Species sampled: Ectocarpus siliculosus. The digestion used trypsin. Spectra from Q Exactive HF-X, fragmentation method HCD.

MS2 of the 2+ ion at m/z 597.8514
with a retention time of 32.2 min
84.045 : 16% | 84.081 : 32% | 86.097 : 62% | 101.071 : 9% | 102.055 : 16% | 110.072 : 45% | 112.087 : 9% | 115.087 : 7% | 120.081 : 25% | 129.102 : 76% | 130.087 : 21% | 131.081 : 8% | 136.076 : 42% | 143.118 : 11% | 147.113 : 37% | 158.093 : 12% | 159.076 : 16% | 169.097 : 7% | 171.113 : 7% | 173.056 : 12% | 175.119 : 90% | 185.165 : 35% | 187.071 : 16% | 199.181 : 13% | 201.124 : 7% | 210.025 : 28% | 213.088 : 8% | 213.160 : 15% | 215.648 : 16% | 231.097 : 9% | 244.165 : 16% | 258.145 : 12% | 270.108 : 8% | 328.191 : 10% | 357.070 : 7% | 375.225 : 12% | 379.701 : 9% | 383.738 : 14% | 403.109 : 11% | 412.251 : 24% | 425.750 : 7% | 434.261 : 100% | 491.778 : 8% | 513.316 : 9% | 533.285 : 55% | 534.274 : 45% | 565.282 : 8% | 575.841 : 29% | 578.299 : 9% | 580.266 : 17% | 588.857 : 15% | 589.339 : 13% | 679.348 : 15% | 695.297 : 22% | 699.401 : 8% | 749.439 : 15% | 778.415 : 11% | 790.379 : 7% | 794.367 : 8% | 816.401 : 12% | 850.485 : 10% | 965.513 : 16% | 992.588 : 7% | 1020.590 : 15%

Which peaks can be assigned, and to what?
86.097 = immonium L/I; 112.087 = immonium R-NH3; 158.093 = y_1-NH3; 175.119 = y_1; 185.165 = a_2; 213.160 = b_2; 328.191 = b_3; 375.225 = y_7-NH3(2+); 383.738 = y_7(2+); 425.750 = b_8(2+); 434.261 = y_8(2+); 491.778 = y_9(2+); 513.316 = y_5; 588.857 = precursor-H2O(2+); 589.339 = precursor-NH3(2+); 749.439 = y_7-NH3; 850.485 = b_8; 965.513 = y_9-NH3; 992.588 = a_10; 1020.590 = b_10

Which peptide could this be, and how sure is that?
VLDTPRPAAVR, very strong

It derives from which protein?
Uncharacterized protein (Esi_0016_0133, D7FLL6), residues 81 to 91.

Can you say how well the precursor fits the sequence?
That is an error of +0.2 ppm, since the calculated m/z is 597.8513.